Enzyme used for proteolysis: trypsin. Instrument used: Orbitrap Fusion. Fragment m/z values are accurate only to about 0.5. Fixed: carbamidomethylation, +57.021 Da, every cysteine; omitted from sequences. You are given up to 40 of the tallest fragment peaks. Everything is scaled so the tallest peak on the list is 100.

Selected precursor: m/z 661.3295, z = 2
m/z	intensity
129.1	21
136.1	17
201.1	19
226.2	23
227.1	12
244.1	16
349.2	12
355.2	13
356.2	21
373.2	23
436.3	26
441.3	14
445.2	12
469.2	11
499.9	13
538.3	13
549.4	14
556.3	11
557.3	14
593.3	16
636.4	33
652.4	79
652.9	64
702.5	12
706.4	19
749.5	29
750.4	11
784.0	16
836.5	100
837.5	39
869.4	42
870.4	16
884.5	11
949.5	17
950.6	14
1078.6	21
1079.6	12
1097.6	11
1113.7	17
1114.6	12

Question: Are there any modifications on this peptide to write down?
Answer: No, nothing to report.

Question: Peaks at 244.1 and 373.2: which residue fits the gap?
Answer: The residue mass of glutamate (E) is 129.0, which matches the gap of 129.1.

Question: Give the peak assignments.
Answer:
349.2 → y3 +SDK
436.3 → y4 +S
549.4 → y5 +L
636.4 → y6 +S
749.5 → y7 +L
836.5 → y8 +S
949.5 → y9 +I
1078.6 → y10 +E
244.1 → b2 +QD
373.2 → b3 +E
129.1 → y1-H2O
226.2 → b2-H2O
355.2 → b3-H2O
356.2 → b3-NH3
469.2 → b4-NH3
556.3 → b5-NH3
869.4 → b8-NH3
652.4 → precursor-H2O++
750.4 → y7 isotope
837.5 → y8 isotope
870.4 → b8-NH3 isotope
1079.6 → y10 isotope

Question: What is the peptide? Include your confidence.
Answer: {"QDEISLSLSSDK": 0.99}

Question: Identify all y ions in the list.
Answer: y3, y4, y5, y6, y7, y8, y9 and y10.

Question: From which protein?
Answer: LTD domain-containing protein (Nmar_0616, A9A383), residues 168 to 179.

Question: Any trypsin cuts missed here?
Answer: No, none.

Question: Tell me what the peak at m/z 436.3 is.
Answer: Peak m/z 436.3 -> y4: the last 4 residues (SSDK), charge 1+.